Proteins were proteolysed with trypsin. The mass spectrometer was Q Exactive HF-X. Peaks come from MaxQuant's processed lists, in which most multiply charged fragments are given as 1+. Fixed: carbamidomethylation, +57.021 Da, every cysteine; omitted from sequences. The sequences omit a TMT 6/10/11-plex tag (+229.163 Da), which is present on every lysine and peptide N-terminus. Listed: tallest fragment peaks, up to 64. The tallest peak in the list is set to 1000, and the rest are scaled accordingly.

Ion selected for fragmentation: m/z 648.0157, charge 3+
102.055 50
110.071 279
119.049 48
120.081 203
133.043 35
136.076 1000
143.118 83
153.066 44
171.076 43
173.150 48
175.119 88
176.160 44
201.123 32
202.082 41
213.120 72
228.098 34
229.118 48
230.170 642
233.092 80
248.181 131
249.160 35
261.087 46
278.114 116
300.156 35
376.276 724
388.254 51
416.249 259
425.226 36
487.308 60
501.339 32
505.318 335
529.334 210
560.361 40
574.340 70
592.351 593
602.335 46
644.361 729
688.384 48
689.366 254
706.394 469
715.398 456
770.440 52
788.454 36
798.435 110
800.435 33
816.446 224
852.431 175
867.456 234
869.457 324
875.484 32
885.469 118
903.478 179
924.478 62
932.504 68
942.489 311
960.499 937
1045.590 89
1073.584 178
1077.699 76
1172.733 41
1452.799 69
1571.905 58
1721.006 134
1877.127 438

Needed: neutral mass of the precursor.
The m/z less the proton mass (1.00728), all multiplied by 3, is 1941.025 Da.

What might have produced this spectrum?
WIDATSGIYNSEK [very high]

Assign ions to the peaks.
imm(Y) at 136.076, b7 at 960.499, b3 at 644.361, y1 at 376.276, tag ion at 230.170, y3 at 592.351, y4 at 706.394, b4 at 715.398, y2 at 505.318, y5 at 869.457, b7-H2O at 942.489, b1 at 416.249, y4-NH3 at 689.366, b5 at 816.446, b2 at 529.334, b6 at 903.478, b8 at 1073.584, y5-NH3 at 852.431, b6-H2O at 885.469, internal YN at 278.114, b5-H2O at 798.435, a8 at 1045.590, y3-H2O at 574.340, a7 at 932.504, y2-H2O at 487.308, a1 at 388.254, imm(E) at 102.055, internal ID at 229.118, y4-H2O at 688.384, internal NS at 202.082, a5 at 788.454, internal IDA at 300.156, internal ID-CO at 201.123, a2 at 501.339, a6 at 875.484

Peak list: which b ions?
b1, b2, b3, b4, b5, b6, b7 and b8.

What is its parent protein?
LIM domain only protein 7 (LMO7, Q8WWI1), residues 1134 to 1146.

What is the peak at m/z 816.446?
The peak at m/z 816.446 is assigned to b5, which represents the first 5 residues (WIDAT), charge 1+.

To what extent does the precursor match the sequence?
theoretical_mz=648.0156; error=+0.2 ppm.